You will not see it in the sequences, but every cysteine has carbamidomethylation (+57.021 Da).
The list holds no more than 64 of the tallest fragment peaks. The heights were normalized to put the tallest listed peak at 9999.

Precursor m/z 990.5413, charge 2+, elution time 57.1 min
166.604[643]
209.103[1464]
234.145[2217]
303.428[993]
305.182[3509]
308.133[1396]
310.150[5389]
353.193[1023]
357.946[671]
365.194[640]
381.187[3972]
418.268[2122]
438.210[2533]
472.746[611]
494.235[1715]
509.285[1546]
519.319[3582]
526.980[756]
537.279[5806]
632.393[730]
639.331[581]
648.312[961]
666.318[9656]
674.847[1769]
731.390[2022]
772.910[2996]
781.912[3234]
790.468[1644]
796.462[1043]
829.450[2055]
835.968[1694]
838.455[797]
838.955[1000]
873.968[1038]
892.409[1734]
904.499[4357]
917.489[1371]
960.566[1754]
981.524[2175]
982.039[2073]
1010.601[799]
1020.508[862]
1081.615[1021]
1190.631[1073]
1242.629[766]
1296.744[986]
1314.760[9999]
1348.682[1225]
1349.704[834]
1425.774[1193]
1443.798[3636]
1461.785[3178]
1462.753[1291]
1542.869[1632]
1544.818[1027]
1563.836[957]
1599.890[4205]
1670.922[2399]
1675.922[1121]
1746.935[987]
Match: TAHAGVEPEKGISAITIASK
How sure: high, 99%
PTMs: none
Chemical formula: C86H146N24O29
Calculated mass: 1979.0688 Da
Explained intensity: 89%
Order not shown by the fragments: T1-A2, P8-E9, G11-I12
Ions assigned: 234.145 y2 +SK, 305.182 y3 +A, 418.268 y4 +I, 519.319 y5 +T, 632.393 y6 +I, 790.468 y8 +SA, 960.566 y10 +GI, 1314.760 y13 +PEK, 1443.798 y14 +E, 1542.869 y15 +V, 1599.890 y16 +G, 1670.922 y17 +A, 835.968 y17^2, 904.499 y18^2 +H, 310.150 b3 +TAH, 381.187 b4 +A, 438.210 b5 +G, 537.279 b6 +V, 666.318 b7 +E, 892.409 b9 +PE, 1020.508 b10 +K, 1190.631 b12 +GI, 639.331 b13^2 +S, 1348.682 b14 +A, 674.847 b14^2, 1461.785 b15 +I, 731.390 b15^2, 781.912 b16^2 +T, 1675.922 b17 +I, 838.455 b17^2, 1746.935 b18 +A, 873.968 b18^2, 917.489 b19^2 +S, 1296.744 y13-H2O, 1425.774 y14-H2O, 648.312 b7-H2O, 1544.818 b16-H2O, 772.910 b16-H2O^2, 829.450 b17-H2O^2, 353.193 a4, 509.285 a6, 981.524 precursor-H2O^2, 982.039 precursor-NH3^2, 209.103 internal AH, 365.194 internal HAGV, 838.955 b17^2 isotope

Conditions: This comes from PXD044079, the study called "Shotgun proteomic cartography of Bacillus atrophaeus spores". Sample from Bacillus atrophaeus ATCC 9372. Shotgun proteomics was used to catalogue the proteome of Bacillus atrophaeus spores, a biological indicator used to test decontamination procedures. Four spore protein samples were analysed. Recorded for this sample: strain: ATCC 9372; material: spores; extract: SDS-PAGE single band, trypsin digest. The enzyme used for digestion was trypsin. Note that the instrument was Q Exactive HF.